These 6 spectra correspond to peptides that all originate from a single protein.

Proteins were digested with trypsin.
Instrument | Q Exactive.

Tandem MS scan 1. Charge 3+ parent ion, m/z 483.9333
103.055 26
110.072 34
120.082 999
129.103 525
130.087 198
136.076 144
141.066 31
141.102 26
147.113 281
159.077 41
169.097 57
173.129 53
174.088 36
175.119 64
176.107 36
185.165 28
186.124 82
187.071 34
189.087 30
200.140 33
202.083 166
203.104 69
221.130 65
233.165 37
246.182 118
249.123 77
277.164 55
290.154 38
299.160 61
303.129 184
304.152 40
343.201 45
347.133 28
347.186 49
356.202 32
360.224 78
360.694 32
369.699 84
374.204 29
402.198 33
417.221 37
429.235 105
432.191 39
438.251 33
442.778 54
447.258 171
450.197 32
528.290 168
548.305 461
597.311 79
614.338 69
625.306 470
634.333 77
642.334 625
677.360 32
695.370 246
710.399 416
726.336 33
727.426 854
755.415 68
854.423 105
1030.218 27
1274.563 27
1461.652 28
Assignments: 147.113: y(1)+ +K, 246.182: y(2)+ +V, 360.224: y(3)+ +N, 447.258: y(4)+ +S, 548.305: y(5)+ +T, 695.370: y(6)+ +F, 528.290: b(5)+, 642.334: b(6)+ +N, 755.415: b(7)+ +L, 129.103: y(1)-H2O+, 130.087: y(1)-NH3+, 343.201: y(3)-NH3+, 677.360: y(6)-H2O+, 625.306: b(6)-NH3+, 369.699: b(7)-NH3++, 614.338: a(6)+, 727.426: a(7)+, 159.077: int(GE-CO), 174.088: int(SN-CO), 187.071: int(GE), 189.087: int(TS), 202.083: int(SN), 221.130: int(FT-CO), 249.123: int(FT), 303.129: int(TSN), 402.198: int(TSNV), 450.197: int(FTSN), 120.082: Imm-F
Putative IDs: {"KRGEGNLFTSNVK": 0.99}

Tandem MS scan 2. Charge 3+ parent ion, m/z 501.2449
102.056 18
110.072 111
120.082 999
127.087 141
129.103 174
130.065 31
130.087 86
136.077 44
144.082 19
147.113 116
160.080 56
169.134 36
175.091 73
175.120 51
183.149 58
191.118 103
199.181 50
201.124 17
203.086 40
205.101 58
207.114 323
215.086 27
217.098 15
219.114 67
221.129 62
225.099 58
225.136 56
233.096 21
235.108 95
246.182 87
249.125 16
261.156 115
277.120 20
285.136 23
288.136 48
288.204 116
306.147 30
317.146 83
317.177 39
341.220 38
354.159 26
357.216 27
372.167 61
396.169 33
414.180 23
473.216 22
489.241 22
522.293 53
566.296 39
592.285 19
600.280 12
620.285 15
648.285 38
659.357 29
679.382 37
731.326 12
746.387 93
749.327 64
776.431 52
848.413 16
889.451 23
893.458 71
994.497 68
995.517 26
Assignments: 147.113: y(1)+ +K, 246.182: y(2)+ +V, 522.293: y(4)+ +FE, 659.357: y(5)+ +H, 746.387: y(6)+ +S, 893.458: y(7)+ +F, 994.497: y(8)+ +T, 306.147: b(3)+ +ASF, 129.103: y(1)-H2O+, 130.087: y(1)-NH3+, 357.216: y(3)-H2O+, 489.241: y(8)-NH3++, 288.136: b(3)-H2O+, 175.091: int(AM-CO), 191.118: int(FA-CO), 203.086: int(AM), 205.101: int(MT-CO), 207.114: int(SF-CO), 215.086: int(MT-H2O), 217.098: int(SF-H2O), 219.114: int(FA), 221.129: int(TF-CO), 225.099: int(SH), 233.096: int(MT), 235.108: int(SF), 249.125: int(TF), 277.120: int(FE), 285.136: int(HF), 354.159: int(FSH-H2O), 372.167: int(FSH), 396.169: int(HFE-H2O), 414.180: int(HFE), 473.216: int(TFSH), 102.056: Imm-E, 110.072: Imm-H, 120.082: Imm-F
Putative IDs: {"ASFAMTFSHFEVK": 0.98}

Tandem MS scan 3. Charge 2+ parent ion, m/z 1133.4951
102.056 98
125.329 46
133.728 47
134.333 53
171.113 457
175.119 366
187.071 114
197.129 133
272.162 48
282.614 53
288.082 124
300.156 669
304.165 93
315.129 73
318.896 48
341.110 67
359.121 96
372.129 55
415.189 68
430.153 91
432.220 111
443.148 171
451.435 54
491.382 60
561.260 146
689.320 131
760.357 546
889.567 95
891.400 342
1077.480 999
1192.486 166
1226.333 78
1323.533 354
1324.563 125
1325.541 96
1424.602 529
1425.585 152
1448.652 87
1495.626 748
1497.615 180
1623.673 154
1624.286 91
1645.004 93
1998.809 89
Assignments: 175.119: y(1)+ +R, 304.165: y(2)+ +E, 432.220: y(3)+ +Q, 561.260: y(4)+ +E, 689.320: y(5)+ +Q, 760.357: y(6)+ +A, 891.400: y(7)+ +M, 1077.480: y(8)+ +W, 1192.486: y(9)+ +D, 1323.533: y(10)+ +M, 1424.602: y(11)+ +T, 1495.626: y(12)+ +A, 1623.673: y(14)+ +GA, 171.113: b(2)+ +IG, 300.156: b(3)+ +E, 415.189: y(3)-NH3+, 272.162: a(3)+, 187.071: int(GE), 288.082: int(DDG), 315.129: int(DGAA), 359.121: int(DDGA), 102.056: Imm-E
Putative IDs: {"IGEIDDGAATMDWMAQEQER": 0.99}

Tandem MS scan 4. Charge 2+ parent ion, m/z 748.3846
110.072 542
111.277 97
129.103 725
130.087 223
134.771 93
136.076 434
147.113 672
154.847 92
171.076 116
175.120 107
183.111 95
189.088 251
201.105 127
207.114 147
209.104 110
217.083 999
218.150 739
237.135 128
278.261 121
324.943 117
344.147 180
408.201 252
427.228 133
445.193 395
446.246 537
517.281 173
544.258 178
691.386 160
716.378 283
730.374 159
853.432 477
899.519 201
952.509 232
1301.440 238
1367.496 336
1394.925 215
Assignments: 147.113: y(1)+ +K, 218.150: y(2)+ +A, 446.246: y(4)+ +PM, 517.281: y(5)+ +A, 716.378: y(7)+ +AQ, 853.432: y(8)+ +H, 427.228: y(8)++, 952.509: y(9)+ +V, 217.083: b(2)+ +TD, 445.193: b(4)+ +ID, 544.258: b(5)+ +V, 129.103: y(1)-H2O+, 130.087: y(1)-NH3+, 189.088: a(2)+, 209.104: int(HA), 237.135: int(VH), 344.147: int(DID), 408.201: int(HAQA), 110.072: Imm-H
Putative IDs: {"TDIDVVHAQAPMAK": 0.99}

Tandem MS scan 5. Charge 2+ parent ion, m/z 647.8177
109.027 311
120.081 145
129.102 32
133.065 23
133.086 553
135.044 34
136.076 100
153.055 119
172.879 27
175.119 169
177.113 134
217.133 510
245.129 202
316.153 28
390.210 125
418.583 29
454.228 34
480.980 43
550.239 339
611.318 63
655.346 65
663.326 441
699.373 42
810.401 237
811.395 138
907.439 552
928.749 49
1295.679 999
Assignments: 175.119: y(1)+ +R, 390.210: y(4)+ +GSA, 550.239: y(5)+ +C(cam), 663.326: y(6)+ +L, 810.401: y(7)+ +F, 907.439: y(8)+ +P, 454.228: y(8)++, 120.081: Imm-F, 136.076: Imm-Y
Putative IDs: {"(pyro)-QYIPFLC(cam)GSAR": 0.99}

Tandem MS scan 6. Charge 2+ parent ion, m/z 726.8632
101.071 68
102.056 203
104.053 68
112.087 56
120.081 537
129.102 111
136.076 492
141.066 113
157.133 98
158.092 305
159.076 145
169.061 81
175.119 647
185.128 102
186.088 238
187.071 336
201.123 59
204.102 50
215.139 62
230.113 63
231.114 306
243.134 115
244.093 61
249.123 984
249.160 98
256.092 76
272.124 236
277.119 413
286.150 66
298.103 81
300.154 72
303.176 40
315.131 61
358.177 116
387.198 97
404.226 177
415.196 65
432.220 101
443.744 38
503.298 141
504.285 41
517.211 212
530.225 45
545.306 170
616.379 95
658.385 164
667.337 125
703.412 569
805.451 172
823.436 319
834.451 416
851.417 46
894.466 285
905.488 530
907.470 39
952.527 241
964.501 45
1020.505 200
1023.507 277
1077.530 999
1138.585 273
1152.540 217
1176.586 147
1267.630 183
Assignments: 175.119: y(1)+ +R, 303.176: y(2)+ +Q, 404.226: y(3)+ +T, 503.298: y(4)+ +V, 616.379: y(5)+ +L, 703.412: y(6)+ +S, 834.451: y(7)+ +M, 905.488: y(8)+ +A, 1020.505: y(9)+ +D, 1077.530: y(10)+ +G, 277.119: b(2)+ +EF, 158.092: y(1)-NH3+, 286.150: y(2)-NH3+, 387.198: y(3)-NH3+, 358.177: b(3)-H2O+, 415.196: b(4)-H2O+, 530.225: b(5)-H2O+, 102.056: a(1)+, 249.123: a(2)+, 159.076: int(DA-CO), 187.071: int(DA), 201.123: int(SL), 230.113: int(TQ), 244.093: int(GDA), 272.124: int(VGD), 101.071: Imm-Q, 104.053: Imm-M, 112.087: Imm-R-NH3, 120.081: Imm-F
Putative IDs: {"EFVGDAMSLVTQR": 0.99}

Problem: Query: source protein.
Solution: Elongation factor G (fusA, A0A0B7GWM9, Treponema phagedenis).

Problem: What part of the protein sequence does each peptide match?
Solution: IGEIDDGAATMDWMAQEQER (35-54), QYIPFLCGSAR (248-258), KRGEGNLFTSNVK (512-524), EFVGDAMSLVTQR (617-629), TDIDVVHAQAPMAK (640-653), ASFAMTFSHFEVK (669-681).

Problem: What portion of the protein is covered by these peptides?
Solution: Sequence coverage is 12% (84 of 685 residues).